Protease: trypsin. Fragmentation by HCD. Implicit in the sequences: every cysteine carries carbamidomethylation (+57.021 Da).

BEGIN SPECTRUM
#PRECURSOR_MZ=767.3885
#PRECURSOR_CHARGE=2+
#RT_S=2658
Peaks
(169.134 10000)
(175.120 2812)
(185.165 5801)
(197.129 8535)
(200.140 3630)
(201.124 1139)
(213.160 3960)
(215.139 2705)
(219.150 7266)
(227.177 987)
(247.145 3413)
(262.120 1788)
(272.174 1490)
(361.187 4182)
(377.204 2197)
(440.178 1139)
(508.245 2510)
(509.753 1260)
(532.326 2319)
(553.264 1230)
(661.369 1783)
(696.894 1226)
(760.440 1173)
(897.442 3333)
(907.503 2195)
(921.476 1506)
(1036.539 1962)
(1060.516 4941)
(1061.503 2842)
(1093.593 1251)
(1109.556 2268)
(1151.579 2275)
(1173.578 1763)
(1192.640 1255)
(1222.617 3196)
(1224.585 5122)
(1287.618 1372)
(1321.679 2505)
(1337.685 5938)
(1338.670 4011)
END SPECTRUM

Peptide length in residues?
A total of 12 residues.

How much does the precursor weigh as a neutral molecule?
1532.762 Da [(m/z − 1.00728) × 2].

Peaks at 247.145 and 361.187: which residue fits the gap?
For a gap of 114.042, the match is asparagine (N), with residue mass 114.043.

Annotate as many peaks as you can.
y(3) 377.204
y(4) 508.245
y(7) 897.442
y(9) 1173.578
b(2) 247.145
b(3) 361.187
a(2) 219.150
internal-LYEF 553.264

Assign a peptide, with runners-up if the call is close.
VFNLYEFIMTEK (0.99)
Another precursor seems to contribute: VLVADEFVEFLPR (2+), giving y(1) 175.120, b(2) 213.160, y(2) 272.174, y(4) 532.326, y(5) 661.369, y(6) 760.440, y(7) 907.503, y(9) 1151.579, y(10) 1222.617, y(11) 1321.679